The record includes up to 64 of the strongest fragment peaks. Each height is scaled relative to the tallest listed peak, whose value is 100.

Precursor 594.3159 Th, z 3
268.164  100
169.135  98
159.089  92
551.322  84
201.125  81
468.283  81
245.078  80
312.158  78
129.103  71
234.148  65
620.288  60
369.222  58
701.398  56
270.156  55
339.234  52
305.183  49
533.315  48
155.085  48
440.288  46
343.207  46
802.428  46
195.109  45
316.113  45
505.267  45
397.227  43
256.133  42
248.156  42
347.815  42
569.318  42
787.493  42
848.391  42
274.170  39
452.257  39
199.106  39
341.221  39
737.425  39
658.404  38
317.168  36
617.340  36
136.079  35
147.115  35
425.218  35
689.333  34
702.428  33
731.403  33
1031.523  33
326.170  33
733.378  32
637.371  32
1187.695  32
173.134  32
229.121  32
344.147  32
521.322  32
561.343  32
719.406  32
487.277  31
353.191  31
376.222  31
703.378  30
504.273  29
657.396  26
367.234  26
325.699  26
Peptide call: TPGLVTPAPVDIDEAASK
Match probability: 99%
Calculated mass: 1779.9254 Da; Matched intensity: 34%; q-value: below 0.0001; From protein: ABC-type transporter, periplasmic component (Cgl0637, Q8NSN1); Residues: 166-183; Order taken from the database: T1-P2, T6-A8, P9-V10
Assigned peaks: 129.10 is y1-18, 147.12 is y1, 199.11 is b2, 234.15 is y2, 256.13 is b3, 305.18 is y3, 312.16 is int. PVD, 341.22 is a4, 344.15 is int. DID, 369.22 is b4, 376.22 is y4, 440.29 is a5, 468.28 is b5, 505.27 is y5, 551.32 is b6-18, 620.29 is y6, 719.41 is b8-18, 733.38 is y7, 737.43 is b8, 848.39 is y8

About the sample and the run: The sample was taken from Corynebacterium glutamicum ATCC 13032. Sample conditions: strain: ATCC 13032; genotype: wild type; material: cells; medium: glucose minimal medium; time: late exponential phase; treatment: regular iron; dose: 36 µM iron. The peptides result from digestion with trypsin. MS used: TripleTOF 6600.